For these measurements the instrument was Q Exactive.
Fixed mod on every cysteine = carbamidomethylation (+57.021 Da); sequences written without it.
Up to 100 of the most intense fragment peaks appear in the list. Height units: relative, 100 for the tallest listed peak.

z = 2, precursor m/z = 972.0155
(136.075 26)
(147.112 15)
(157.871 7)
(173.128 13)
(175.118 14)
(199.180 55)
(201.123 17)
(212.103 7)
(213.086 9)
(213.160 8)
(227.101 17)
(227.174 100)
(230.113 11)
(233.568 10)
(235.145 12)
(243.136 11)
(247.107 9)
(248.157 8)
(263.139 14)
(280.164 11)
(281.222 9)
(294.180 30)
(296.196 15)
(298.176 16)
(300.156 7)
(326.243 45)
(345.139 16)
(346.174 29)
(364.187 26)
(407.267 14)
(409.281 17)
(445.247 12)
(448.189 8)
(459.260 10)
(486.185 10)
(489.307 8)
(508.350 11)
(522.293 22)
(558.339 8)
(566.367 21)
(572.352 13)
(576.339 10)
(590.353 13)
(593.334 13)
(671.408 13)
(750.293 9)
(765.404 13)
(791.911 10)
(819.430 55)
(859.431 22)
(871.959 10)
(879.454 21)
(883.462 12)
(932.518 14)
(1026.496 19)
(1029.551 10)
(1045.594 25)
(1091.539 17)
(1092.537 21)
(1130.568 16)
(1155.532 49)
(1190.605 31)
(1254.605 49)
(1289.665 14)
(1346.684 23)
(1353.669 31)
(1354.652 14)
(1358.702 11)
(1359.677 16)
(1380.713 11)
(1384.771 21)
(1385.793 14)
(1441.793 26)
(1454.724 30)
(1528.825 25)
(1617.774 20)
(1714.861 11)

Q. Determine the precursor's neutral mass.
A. First m/z − 1.00728, then × 2: 1942.016 Da.

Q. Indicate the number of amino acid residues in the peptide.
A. Residues: 17.

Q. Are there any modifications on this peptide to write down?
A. Yes. The peptide carries the following: oxidation on M9.

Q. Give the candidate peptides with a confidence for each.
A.
1. LIVYTVVEM[Oxidation]NTAADIFK - very strong, 99%

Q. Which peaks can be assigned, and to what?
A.
ion	m/z
y1+	147.112
y2+	294.180
y3+	407.267
y4+	522.293
y5+	593.334
y7+	765.404
y8+	879.454
y9+	1026.496
y10+	1155.532
y11+	1254.605
y12+	1353.669
y13+	1454.724
y14+	1617.774
b2+	227.174
b3+	326.243
b4+	489.307
b5+	590.353
y10-CH4SO+	1091.539
y11-CH4SO+	1190.605
y12-CH4SO+	1289.665
b5-H2O+	572.352
b6-H2O+	671.408
a2+	199.180
int. TV-CO	173.128
int. TV	201.123
int. IV	213.160
int. VY-CO	235.145
int. VY	263.139
int. ADI	300.156
int. VYT-H2O	346.174
int. VYT	364.187
imm Y	136.075
y10-CH4SO+ isotope	1092.537
y12+ isotope	1354.652

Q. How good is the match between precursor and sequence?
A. Computed m/z 972.0134, giving +2.2 ppm error.